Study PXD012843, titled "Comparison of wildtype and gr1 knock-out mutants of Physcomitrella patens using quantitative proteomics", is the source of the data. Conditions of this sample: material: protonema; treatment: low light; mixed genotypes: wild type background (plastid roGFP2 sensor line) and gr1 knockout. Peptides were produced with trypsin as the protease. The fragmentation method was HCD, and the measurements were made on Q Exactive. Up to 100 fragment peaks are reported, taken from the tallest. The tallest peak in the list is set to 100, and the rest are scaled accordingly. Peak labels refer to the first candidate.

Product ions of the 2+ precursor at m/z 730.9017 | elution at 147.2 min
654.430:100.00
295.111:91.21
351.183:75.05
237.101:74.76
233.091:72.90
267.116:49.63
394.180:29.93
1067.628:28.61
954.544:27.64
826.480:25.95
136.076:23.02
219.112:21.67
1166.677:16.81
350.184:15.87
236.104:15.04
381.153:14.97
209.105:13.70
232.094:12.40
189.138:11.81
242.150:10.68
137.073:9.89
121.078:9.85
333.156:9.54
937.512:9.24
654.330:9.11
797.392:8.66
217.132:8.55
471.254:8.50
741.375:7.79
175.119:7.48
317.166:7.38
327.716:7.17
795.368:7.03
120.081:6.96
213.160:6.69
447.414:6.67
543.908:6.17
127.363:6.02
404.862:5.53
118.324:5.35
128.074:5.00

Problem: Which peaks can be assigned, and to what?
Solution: 175.119 y1 +R, 654.430 y6, 327.716 y6^2+, 826.480 y8 +GD, 954.544 y9 +Q, 1067.628 y10 +L, 1166.677 y11 +V, 295.111 b2 +YM, 394.180 b3 +V, 937.512 y9-NH3, 267.116 a2, 213.160 internal VL, 242.150 internal LQ, 136.076 imm. Y

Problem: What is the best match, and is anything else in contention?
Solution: {"YMVLQGDPGIVIR": "firm, 99%"}